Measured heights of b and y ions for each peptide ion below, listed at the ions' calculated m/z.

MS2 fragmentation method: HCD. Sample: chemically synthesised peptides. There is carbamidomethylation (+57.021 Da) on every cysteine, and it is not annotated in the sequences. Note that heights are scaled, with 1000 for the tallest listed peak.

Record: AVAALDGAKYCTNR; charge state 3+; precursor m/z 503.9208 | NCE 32
- 171.113,360 b2
- 175.119,50 y1
- 242.150,160 b3
- 289.162,20 y2
- 313.187,40 b4
- 390.210,50 y3
- 421.203,80 y6 2+
- 456.721,30 y7 2+
- 485.232,330 y8 2+
- 542.746,350 y9 2+
- 550.240,170 y4
- 599.288,390 y10 2+
- 634.806,390 y11 2+
- 670.325,1000 y12 2+
- 713.304,460 y5
- 719.859,20 y13 2+
- 841.398,220 y6
- 912.436,70 y7
- 969.457,210 y8
- 1084.484,230 y9
- 1197.568,40 y10

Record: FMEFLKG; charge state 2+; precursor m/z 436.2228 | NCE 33
- 204.134,1000 y2
- 279.116,250 b2
- 317.218,380 y3
- 362.689,30 y6 2+
- 408.159,830 b3
- 464.287,280 y4
- 593.329,620 y5
- 724.370,380 y6

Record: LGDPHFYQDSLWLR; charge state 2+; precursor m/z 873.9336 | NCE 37
- 171.113,30 b2
- 175.119,470 y1
- 286.140,200 b3
- 288.203,90 y2
- 383.193,80 b4
- 474.282,70 y3
- 520.251,150 b5
- 587.366,40 y4
- 667.320,50 b6
- 674.398,610 y5
- 682.841,170 y10 2+
- 731.367,50 y11 2+
- 789.425,180 y6
- 917.484,260 y7
- 1080.547,870 y8
- 1227.616,1000 y9
- 1364.675,160 y10
- 1461.727,40 y11

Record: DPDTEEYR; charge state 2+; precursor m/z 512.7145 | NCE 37
- 175.119,220 y1
- 213.087,440 b2
- 328.114,230 b3
- 338.182,640 y2
- 429.162,40 b4
- 455.201,140 y7 2+
- 467.225,430 y3
- 596.267,430 y4
- 697.315,830 y5
- 812.342,1000 y6
- 909.395,40 y7

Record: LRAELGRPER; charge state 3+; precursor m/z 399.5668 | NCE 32
- 175.119,690 y1
- 201.111,200 y3 2+
- 235.640,50 b4 2+
- 270.192,100 b2
- 279.161,20 y4 2+
- 304.162,60 y2
- 307.672,50 y5 2+
- 341.230,50 b3
- 364.214,580 y6 2+
- 398.743,290 b7 2+
- 401.214,940 y3
- 428.735,120 y7 2+
- 447.269,30 b8 2+
- 464.254,1000 y8 2+
- 470.272,710 b4
- 511.791,210 b9 2+
- 583.356,130 b5
- 614.337,10 y5
- 640.378,160 b6

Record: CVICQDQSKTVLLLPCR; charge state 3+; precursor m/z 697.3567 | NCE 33
- 175.119,230 y1
- 216.605,20 y3 2+
- 260.106,980 b2
- 335.150,20 y2
- 373.190,200 b3
- 432.202,1000 y3
- 533.221,30 b4
- 545.286,510 y4
- 550.336,20 y9 2+
- 560.250,30 b9 2+
- 593.852,20 y10 2+
- 610.774,70 b10 2+
- 657.882,40 y11 2+
- 658.370,570 y5
- 661.280,20 b5
- 715.395,80 y12 2+
- 771.455,760 y6
- 776.307,30 b6
- 779.424,120 y13 2+
- 859.440,550 y14 2+
- 870.523,210 y7
- 915.982,750 y15 2+
- 965.516,50 y16 2+
- 971.571,330 y8
- 991.397,20 b8
- 1099.666,100 y9
- 1186.698,110 y10
- 1220.540,20 b10
- 1314.756,40 y11
- 1429.783,50 y12
- 1557.842,30 y13

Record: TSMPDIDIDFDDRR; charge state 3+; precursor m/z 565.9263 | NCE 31
- 166.114,20 y2 2+
- 175.119,70 y1
- 189.087,130 b2
- 223.627,20 y3 2+
- 331.220,110 y2
- 354.675,60 y5 2+
- 446.247,30 y3
- 468.730,120 y7 2+
- 526.244,40 y8 2+
- 582.786,240 y9 2+
- 640.299,140 y10 2+
- 688.826,1000 y11 2+
- 708.342,40 y5
- 754.346,200 y12 2+
- 797.862,80 y13 2+
- 823.369,10 y6
- 936.453,10 y7

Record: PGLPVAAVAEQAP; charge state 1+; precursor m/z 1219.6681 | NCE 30
- 155.081,90 b2
- 187.108,90 y2
- 268.166,750 b3
- 365.218,180 b4
- 464.287,680 b5
- 535.324,700 b6
- 606.361,1000 b7
- 705.429,630 b8
- 776.466,50 b9
- 952.510,40 y10
- 1033.568,720 b11

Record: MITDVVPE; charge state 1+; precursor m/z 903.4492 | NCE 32
- 245.113,650 y2
- 245.132,230 b2
- 344.182,130 y3
- 346.180,150 b3
- 461.206,1000 b4
- 560.275,720 b5
- 659.343,110 b6

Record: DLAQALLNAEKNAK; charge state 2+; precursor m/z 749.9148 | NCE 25
- 229.118,500 b2
- 300.155,500 b3
- 428.214,250 b4
- 499.251,500 b5
- 600.341,500 y11 2+
- 612.335,500 b6
- 635.859,1000 y12 2+
- 692.401,250 y13 2+
- 774.410,750 y7
- 887.495,750 y8
- 1000.579,500 y9
- 1071.616,500 y10

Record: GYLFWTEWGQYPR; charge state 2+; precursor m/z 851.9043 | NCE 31
- 175.119,40 y1
- 221.092,460 b2
- 272.172,290 y2
- 334.176,650 b3
- 435.235,170 y3
- 481.245,100 b4
- 563.294,80 y4
- 611.786,30 y9 2+
- 620.315,440 y5
- 667.324,90 b5
- 768.372,30 b6
- 806.394,520 y6
- 897.414,20 b7
- 935.437,430 y7
- 1036.485,1000 y8
- 1083.493,10 b8
- 1222.564,830 y9
- 1369.632,330 y10
- 1482.716,30 y11